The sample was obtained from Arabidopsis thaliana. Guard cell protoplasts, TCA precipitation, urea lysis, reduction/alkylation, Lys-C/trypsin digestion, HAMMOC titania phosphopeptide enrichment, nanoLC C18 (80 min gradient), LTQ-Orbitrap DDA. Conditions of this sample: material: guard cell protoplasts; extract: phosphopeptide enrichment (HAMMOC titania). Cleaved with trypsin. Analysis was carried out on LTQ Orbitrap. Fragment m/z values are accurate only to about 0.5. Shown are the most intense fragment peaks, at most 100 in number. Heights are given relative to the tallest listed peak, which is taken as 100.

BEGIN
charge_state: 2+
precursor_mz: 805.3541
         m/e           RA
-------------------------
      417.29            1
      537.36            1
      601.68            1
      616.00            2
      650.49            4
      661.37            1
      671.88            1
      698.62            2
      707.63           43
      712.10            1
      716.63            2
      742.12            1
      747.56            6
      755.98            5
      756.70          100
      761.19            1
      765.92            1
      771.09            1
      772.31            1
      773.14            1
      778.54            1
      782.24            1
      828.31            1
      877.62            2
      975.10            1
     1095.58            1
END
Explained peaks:
755.98  y11 2+
650.49  y10-H3PO4 2+
537.36  b5-H3PO4
756.70  parent-H3PO4 2+
Rank 1: VLS(ph)RVFS(ph)EDLER
Confidence in the match: 0.99
Modified residues: phosphorylation on S3 and phosphorylation on S7
Molecular formula: C63H106N18O27P2
Theoretical neutral mass: 1608.6950 Da
Precursor mass error: -0.8 ppm
Intensity explained: 60%
Bond coverage: 1 of 11
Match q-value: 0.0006
Residues whose order the peaks leave open: L2-R12